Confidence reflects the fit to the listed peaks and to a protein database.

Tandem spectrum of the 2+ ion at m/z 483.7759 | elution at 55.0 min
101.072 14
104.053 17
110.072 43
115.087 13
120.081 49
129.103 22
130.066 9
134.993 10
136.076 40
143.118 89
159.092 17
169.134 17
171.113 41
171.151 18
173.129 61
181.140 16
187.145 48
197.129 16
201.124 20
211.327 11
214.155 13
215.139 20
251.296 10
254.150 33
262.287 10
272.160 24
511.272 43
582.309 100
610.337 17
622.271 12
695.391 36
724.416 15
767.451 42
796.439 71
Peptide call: AVTLAGSWR[+6.0201]
P(correct): 0.99
Explained intensity: 62%; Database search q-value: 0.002; Source protein: tRNA (34-2'-O)-methyltransferase regulator WDR6 (WDR6, Q9NNW5)
Explained peaks: y1 = 181.14; y4 = 511.27; y5 = 582.31; y6 = 695.39; y7 = 796.44; b2 = 171.11; b3 = 272.16; b3-H2O = 254.15; a2 = 143.12; internal VT-CO = 173.13; internal TL-CO = 187.15; internal TL-H2O = 197.13; internal VT = 201.12; internal TL = 215.14; imm W = 159.09

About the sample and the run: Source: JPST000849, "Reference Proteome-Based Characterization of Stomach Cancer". The sample comes from Homo sapiens. Recorded for this sample: strain: SNU-1; material: cells; health: stomach cancer; fraction: fraction 7. The proteins were cleaved with trypsin. Acquisition details: instrument Q Exactive, fragmentation HCD.